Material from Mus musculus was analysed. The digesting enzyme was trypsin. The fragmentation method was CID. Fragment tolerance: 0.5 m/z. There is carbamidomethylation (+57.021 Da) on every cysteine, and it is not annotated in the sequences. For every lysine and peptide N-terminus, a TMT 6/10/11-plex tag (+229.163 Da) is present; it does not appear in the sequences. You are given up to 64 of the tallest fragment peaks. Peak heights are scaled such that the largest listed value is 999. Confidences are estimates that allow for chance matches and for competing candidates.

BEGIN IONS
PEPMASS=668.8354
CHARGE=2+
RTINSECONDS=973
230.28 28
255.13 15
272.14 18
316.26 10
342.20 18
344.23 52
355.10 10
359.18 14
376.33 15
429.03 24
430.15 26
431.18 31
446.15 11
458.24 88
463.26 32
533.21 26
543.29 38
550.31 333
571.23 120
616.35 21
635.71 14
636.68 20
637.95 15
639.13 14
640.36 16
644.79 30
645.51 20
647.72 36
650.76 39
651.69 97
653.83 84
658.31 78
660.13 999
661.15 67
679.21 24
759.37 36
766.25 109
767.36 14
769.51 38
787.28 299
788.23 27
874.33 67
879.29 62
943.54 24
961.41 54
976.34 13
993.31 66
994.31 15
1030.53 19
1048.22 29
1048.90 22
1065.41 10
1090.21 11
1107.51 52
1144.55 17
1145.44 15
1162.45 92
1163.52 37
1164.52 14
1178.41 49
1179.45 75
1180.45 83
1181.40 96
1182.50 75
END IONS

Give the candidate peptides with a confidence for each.
- NNLSESSSNR: very strong

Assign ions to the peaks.
344.23 is b1, 430.15 is a2, 458.24 is b2, 463.26 is y4, 533.21 is y5-17, 543.29 is a3, 550.31 is y5, 571.23 is b3, 658.31 is b4, 660.13 is p-18(2+), 679.21 is y6, 759.37 is a5, 766.25 is y7, 767.36 is y7 13C, 787.28 is b5, 788.23 is b5 13C, 874.33 is b6, 879.29 is y8, 961.41 is b7, 993.31 is y9, 994.31 is y9 13C, 1162.45 is b9, 1163.52 is b9 13C

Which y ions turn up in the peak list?
y4, y5, y6, y7, y8 and y9.

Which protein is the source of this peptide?
Leucine-rich repeat transmembrane protein FLRT3 (Flrt3, Q8BGT1), residues 625 to 634.

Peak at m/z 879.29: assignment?
m/z 879.29 is due to y8, that is, the last 8 residues (LSESSSNR), charge 1+.

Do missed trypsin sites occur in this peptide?
None.